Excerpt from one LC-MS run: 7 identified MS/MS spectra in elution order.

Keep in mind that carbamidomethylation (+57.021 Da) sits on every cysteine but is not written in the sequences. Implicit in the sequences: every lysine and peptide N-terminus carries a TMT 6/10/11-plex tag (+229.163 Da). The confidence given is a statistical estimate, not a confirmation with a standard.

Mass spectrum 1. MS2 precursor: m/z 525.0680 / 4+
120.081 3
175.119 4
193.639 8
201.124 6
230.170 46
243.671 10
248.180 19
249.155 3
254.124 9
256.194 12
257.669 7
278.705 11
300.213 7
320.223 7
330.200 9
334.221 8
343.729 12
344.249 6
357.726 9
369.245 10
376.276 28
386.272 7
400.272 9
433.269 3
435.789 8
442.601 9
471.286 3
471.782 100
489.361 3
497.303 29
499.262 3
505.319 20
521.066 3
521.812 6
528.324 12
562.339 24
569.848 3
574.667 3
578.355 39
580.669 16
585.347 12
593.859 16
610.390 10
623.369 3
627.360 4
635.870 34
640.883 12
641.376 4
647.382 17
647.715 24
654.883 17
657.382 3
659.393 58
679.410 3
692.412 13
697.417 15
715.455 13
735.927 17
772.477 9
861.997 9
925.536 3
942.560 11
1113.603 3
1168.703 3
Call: RQLSLDINRLPGEK
ID confidence: 0.99
Bond coverage: 13 of 13; Observed mass: 2096.243 Da
Peak assignments:
b1 2+ 193.639
int LS 201.124
whole tag 230.170
b2-NH3 2+ 249.155
b2 2+ 257.669
y4 2+ 330.200
b4 2+ 357.726
y1 376.276
b1 386.272
b9 3+ 442.601
b6 2+ 471.782
b2-NH3 497.303
int DINR 499.262
y2 505.319
y7 2+ 521.812
b7 2+ 528.324
y3 562.339
y8-NH3 2+ 569.848
b13 3+ 574.667
y8 2+ 578.355
b8 2+ 585.347
b3-NH3 610.390
y9-NH3 2+ 627.360
y9 2+ 635.870
y4-H2O 641.376
b9-NH3 2+ 654.883
y4 659.393
y10 2+ 692.412
b4-NH3 697.417
y11 2+ 735.927
y5 772.477
b6-NH3 925.536
b6 942.560

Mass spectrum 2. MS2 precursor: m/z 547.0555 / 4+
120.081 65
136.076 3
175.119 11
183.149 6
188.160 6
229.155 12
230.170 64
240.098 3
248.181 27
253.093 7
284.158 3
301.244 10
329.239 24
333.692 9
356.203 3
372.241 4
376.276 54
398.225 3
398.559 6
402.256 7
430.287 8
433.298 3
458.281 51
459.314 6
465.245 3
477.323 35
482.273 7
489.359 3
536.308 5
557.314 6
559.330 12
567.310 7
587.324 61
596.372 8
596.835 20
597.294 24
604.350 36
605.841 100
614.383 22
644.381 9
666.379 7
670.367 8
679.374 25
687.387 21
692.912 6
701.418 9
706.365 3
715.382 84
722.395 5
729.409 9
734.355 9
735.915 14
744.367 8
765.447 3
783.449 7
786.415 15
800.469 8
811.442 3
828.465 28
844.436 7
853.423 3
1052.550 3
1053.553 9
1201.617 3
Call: VEEQLFPLRDDHTK
ID confidence: 0.99
Bond coverage: 12 of 13; Observed mass: 2184.193 Da
Peak assignments:
immonium F 120.081
whole tag 230.170
int DH 253.093
a1 301.244
b1 329.239
y4-H2O 2+ 356.203
y1 376.276
a2 430.287
b2 458.281
y2-H2O 459.314
y2 477.323
int PLRD 482.273
y7 2+ 557.314
a3 559.330
b3 587.324
y3-H2O 596.372
y8-H2O 2+ 596.835
y8 2+ 605.841
y3 614.383
y9-H2O 2+ 670.367
y9 2+ 679.374
a4 687.387
b4 715.382
y4 729.409
int PLRDDH 734.355
y10 2+ 735.915
b11 2+ 786.415
a5 800.469
b5-NH3 811.442
b5 828.465
y5 844.436

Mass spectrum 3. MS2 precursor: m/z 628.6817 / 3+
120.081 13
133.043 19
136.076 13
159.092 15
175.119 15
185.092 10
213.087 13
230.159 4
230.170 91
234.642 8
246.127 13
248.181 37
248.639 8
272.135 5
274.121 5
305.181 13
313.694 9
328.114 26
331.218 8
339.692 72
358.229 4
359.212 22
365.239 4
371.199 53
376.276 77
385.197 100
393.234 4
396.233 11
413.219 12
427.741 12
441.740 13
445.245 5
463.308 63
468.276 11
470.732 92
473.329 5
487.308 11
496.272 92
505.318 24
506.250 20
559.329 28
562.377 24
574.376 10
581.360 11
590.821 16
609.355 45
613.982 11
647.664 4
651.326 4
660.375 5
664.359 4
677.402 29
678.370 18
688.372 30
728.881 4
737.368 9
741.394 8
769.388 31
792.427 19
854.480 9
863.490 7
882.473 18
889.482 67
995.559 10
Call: EHICLLPDDVSK
ID confidence: 0.99
Bond coverage: 11 of 11; Observed mass: 1883.023 Da
Peak assignments:
immonium C(cam) 133.043
int PD-CO 185.092
int PD 213.087
whole tag 230.170
int IC-CO 246.127
b2 2+ 248.639
int IC 274.121
b3 2+ 305.181
int PDD 328.114
a1 331.218
b1 359.212
y1 376.276
b4 2+ 385.197
b5 2+ 441.740
y6 2+ 445.245
y2 463.308
a2 468.276
b2 496.272
y3 562.377
a3 581.360
b3 609.355
y4-NH3 660.375
y4 677.402
a4 741.394
b4 769.388
y5 792.427
a5 854.480
b5 882.473
y6 889.482
b6 995.559

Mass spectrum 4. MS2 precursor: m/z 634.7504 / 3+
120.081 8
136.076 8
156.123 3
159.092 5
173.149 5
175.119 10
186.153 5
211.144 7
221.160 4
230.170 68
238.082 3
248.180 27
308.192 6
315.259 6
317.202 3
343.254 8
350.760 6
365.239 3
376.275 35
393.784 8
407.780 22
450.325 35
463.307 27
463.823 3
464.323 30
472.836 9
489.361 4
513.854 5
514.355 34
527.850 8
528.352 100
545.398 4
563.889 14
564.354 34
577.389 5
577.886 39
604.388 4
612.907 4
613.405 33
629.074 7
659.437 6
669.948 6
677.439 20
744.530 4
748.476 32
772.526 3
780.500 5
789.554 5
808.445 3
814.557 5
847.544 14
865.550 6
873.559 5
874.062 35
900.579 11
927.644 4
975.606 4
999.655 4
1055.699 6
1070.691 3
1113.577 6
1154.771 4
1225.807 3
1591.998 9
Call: IKNLQVALTSK
ID confidence: 0.99
Bond coverage: 10 of 10; Observed mass: 1901.229 Da
Peak assignments:
whole tag 230.170
a1 315.259
b1 343.254
b2 2+ 350.760
y1 376.275
b3 2+ 407.780
y2 463.307
b4 2+ 464.323
b5 2+ 528.352
y3 564.354
b6 2+ 577.886
b7 2+ 613.405
precursor-NH3 3+ 629.074
b8 2+ 669.948
y4 677.439
y5 748.476
y10 2+ 780.500
b3 814.557
y6 847.544
b4 927.644
y7 975.606
b5 1055.699
b6 1154.771
b7 1225.807

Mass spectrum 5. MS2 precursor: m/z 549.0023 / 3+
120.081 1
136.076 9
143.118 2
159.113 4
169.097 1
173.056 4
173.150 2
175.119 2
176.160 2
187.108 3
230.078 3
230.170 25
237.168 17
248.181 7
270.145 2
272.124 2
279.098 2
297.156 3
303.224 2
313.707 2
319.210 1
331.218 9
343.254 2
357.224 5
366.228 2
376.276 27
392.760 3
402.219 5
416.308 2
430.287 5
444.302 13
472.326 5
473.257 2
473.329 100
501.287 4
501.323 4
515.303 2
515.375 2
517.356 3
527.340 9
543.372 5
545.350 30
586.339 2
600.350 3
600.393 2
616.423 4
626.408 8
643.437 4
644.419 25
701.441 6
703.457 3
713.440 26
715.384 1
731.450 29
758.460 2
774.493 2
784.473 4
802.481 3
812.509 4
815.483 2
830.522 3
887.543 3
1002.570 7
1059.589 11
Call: TLTVSVGDGLPK
ID confidence: 0.99
Bond coverage: 11 of 11; Observed mass: 1643.985 Da
Peak assignments:
int VS-CO 159.113
int VS-H2O 169.097
int GD 173.056
int VS 187.108
int GDG 230.078
whole tag 230.170
y2 2+ 237.168
int VGD 272.124
a1 303.224
y4-NH3 2+ 313.707
b1 331.218
y1 376.276
a2 416.308
b2 444.302
y2 473.329
a3 517.356
b3-H2O 527.340
b3 545.350
a4 616.423
b4-H2O 626.408
y4 643.437
b4 644.419
a5 703.457
b5-H2O 713.440
b5 731.450
y5 758.460
b6-H2O 812.509
y6 815.483
b6 830.522
b7 887.543
b8 1002.570
b9 1059.589

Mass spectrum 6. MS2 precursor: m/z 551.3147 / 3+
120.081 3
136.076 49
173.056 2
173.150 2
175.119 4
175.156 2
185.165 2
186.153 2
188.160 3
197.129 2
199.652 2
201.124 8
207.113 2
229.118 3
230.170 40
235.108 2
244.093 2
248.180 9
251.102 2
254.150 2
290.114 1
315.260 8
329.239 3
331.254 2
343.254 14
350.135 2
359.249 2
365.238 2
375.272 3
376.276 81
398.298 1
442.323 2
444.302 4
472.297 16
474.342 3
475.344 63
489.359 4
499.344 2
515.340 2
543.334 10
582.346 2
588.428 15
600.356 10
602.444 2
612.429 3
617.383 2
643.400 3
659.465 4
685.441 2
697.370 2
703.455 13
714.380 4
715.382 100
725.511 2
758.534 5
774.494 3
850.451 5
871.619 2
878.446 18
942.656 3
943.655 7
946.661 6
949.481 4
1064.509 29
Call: LEAGDYADLVK
ID confidence: 0.99
Bond coverage: 10 of 10; Observed mass: 1650.922 Da
Peak assignments:
immonium Y 136.076
int GD 173.056
int DL-CO 201.124
int YA-CO 207.113
int DL 229.118
whole tag 230.170
int YA 235.108
int AGD 244.093
a1 315.260
b1 343.254
int DYA 350.135
y1-NH3 359.249
y1 376.276
a2 444.302
b2 472.297
y2 475.344
a3 515.340
b3 543.334
b4-H2O 582.346
y3 588.428
b4 600.356
y4-H2O 685.441
b5-H2O 697.370
y4 703.455
b5 715.382
y5 774.494
a6 850.451
b6 878.446
b7 949.481
b8 1064.509

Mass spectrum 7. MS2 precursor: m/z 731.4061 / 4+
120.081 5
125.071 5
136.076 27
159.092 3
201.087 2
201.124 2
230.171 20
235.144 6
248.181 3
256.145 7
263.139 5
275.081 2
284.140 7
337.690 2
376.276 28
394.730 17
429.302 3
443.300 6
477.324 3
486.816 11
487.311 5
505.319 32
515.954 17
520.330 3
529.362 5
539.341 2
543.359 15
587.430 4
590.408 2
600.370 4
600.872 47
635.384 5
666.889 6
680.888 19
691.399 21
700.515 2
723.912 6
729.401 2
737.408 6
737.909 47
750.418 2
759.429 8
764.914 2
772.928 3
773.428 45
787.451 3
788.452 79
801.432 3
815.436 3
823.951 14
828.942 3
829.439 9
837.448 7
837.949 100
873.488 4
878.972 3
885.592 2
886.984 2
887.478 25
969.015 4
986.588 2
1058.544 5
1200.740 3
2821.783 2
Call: KLGQSLDCNAEVYVVPWEK
ID confidence: 0.99
Bond coverage: 16 of 18; Observed mass: 2921.595 Da
Peak assignments:
immonium Y 136.076
immonium W 159.092
int AE 201.087
int SL 201.124
whole tag 230.171
int VY-CO 235.144
int PW-CO 256.145
int VY 263.139
int CN 275.081
int PW 284.140
y3-NH3 2+ 337.690
y1 376.276
y4 2+ 394.730
b4 2+ 443.300
b5 2+ 486.816
y2-H2O 487.311
y2 505.319
b6 2+ 543.359
b1 587.430
b7 2+ 600.872
b8 2+ 680.888
y3 691.399
b2 700.515
b9-NH3 2+ 729.401
b9 2+ 737.909
b10-NH3 2+ 764.914
b10 2+ 773.428
y4 788.452
b11-H2O 2+ 828.942
b11-NH3 2+ 829.439
b11 2+ 837.949
b12-NH3 2+ 878.972
b4 885.592
b12 2+ 887.478
b13 2+ 969.015
y6 986.588
b7 1200.740

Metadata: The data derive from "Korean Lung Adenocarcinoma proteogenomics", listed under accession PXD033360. The material is from Homo sapiens. Sample details: material: lung tissue; clinical group: never-smoker lung adenocarcinoma without EGFR or ALK alteration; extract: tryptic peptides, high-pH reversed-phase fraction, global proteome; fraction: 10. Cleavage enzyme: trypsin. Which instrument and fragmentation? Q Exactive and HCD.